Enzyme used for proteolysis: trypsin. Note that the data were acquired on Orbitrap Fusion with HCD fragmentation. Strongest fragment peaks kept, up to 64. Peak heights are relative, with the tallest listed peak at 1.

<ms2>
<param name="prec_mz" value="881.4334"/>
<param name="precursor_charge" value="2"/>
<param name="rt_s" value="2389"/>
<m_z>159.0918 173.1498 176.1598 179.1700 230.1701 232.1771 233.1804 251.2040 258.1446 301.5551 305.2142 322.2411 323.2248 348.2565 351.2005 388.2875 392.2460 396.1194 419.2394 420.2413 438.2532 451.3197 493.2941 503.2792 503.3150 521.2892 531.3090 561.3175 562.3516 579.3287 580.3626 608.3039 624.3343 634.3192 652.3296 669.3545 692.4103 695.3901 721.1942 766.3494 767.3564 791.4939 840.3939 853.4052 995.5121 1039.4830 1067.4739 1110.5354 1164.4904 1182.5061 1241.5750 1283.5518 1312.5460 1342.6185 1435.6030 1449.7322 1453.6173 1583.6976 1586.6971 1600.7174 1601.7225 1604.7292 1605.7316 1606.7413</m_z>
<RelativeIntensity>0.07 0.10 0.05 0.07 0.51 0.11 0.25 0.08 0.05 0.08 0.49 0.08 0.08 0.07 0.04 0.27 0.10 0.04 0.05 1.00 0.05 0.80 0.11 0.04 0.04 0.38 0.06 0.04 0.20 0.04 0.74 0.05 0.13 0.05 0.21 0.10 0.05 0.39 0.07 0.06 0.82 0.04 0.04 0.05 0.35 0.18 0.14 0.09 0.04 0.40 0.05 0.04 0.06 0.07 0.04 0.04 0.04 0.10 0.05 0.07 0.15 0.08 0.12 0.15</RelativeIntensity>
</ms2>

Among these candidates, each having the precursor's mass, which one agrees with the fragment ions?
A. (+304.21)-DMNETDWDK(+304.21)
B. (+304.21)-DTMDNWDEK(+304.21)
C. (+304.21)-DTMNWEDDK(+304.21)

Answer B: (+304.21)-DTMDNWDEK(+304.21).

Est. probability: 99%
Fragment annotation:
y1 451.32
y2 580.36
y3 695.39
y5 995.51
y6 1110.54
y7 1241.58
y8 1342.62
b1 420.24
b2 521.29
b3 652.33
b4 767.36
b6 1067.47
b7 1182.51
y2-H2O 562.35
b2-H2O 503.28
b3-H2O 634.32
b7-H2O 1164.49
a1 392.25
a2 493.29
a3 624.33
a6 1039.48
W immonium 159.09
whole tag 305.21